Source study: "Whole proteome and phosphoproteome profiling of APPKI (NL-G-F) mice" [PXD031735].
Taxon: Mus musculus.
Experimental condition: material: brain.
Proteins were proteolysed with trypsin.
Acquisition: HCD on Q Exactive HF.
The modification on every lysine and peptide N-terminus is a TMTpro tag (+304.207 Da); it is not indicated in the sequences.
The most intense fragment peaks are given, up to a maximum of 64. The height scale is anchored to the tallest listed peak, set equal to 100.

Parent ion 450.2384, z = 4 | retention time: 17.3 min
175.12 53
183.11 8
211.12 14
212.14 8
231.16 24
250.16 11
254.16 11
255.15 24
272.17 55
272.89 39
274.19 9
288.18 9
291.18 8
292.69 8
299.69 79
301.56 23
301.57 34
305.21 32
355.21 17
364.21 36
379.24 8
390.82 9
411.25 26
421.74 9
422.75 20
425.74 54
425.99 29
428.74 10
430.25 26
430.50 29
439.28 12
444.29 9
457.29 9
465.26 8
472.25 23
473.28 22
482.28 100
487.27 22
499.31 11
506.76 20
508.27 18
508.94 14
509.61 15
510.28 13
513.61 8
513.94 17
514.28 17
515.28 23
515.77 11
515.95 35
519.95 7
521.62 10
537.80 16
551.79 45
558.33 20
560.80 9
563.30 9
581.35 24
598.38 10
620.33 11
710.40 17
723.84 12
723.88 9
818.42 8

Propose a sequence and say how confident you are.
RNLS(ph)SEEVARPR (90%) or RNLSS(ph)EEVARPR (5%)
Too few site-determining ions to place the modification firmly.

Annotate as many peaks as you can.
482.28 y4-NH3, 299.69 y5++, 272.17 y2, 425.74 precursor-H3PO4++++, 175.12 y1, 551.79 b7-H3PO4++, 364.21 y6++, 305.21 tag ion, 425.99 precursor-H3PO4++++ isotope, 411.25 y3-NH3, 231.16 b1++, 255.15 y2-NH3, 581.35 y5-NH3, 472.25 y8++, 487.27 b6-H3PO4++, 422.75 b5-H3PO4++, 506.76 y9-H3PO4++, 558.33 b2-NH3, 710.40 y6-NH3, 355.21 y6-H2O++, 254.16 y2-H2O, 499.31 y4, 250.16 y4++, 620.33 y11-H3PO4++, 428.74 y7++, 598.38 y5, 288.18 b2++, 563.30 y10-H3PO4++, 379.24 b4-H3PO4++, 291.18 y5-NH3++